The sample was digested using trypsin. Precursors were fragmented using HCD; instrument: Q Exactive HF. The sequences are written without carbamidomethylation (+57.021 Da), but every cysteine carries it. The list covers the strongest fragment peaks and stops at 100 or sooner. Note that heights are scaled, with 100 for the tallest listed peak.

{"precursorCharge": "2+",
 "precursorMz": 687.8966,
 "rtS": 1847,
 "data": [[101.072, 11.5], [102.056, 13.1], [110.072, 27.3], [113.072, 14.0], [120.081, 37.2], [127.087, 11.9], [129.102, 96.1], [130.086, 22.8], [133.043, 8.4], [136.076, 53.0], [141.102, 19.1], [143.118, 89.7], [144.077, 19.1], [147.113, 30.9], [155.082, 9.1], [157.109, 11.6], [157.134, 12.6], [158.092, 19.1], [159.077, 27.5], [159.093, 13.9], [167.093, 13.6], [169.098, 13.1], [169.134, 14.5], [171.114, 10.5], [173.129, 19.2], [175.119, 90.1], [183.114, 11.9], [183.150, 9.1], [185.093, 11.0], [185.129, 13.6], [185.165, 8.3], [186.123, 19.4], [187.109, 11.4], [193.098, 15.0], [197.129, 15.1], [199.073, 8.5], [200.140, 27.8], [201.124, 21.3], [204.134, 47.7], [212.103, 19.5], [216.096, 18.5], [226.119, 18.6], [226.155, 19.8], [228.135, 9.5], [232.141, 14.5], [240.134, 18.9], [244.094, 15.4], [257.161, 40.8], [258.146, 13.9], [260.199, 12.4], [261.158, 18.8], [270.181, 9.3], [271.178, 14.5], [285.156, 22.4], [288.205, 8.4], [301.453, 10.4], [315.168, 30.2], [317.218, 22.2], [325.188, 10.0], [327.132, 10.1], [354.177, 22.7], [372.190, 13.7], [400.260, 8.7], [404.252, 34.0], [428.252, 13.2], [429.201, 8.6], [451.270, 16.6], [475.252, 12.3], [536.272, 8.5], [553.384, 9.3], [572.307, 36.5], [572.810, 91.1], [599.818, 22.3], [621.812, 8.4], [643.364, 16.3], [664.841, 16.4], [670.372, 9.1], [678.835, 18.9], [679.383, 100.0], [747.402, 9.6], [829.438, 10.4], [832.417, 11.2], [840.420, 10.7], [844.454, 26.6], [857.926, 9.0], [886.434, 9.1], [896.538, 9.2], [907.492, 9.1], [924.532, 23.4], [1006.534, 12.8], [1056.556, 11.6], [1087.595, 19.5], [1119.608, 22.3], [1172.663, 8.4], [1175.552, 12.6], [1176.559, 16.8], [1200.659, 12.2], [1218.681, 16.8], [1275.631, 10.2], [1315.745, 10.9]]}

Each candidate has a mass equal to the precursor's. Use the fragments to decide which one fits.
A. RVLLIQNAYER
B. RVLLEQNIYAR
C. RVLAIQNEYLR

RVLAIQNEYLR, candidate C. Matching the b and y ions to the spectrum gives 5 for A, 5 for B and 10 for C.

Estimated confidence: 99%
Peak identities:
- immonium Q, 101.072
- immonium E, 102.056
- immonium Y, 136.076
- y1-H2O, 157.109
- y1-NH3, 158.092
- y1, 175.119
- y2-NH3, 271.178
- y2, 288.205
- y3, 451.270
- b5, 553.384
- p-NH3++, 679.383
- a8, 896.538
- b8-NH3, 907.492
- b8, 924.532
- y8, 1006.534
- b9, 1087.595
- y9, 1119.608
- b10, 1200.659
- y10, 1218.681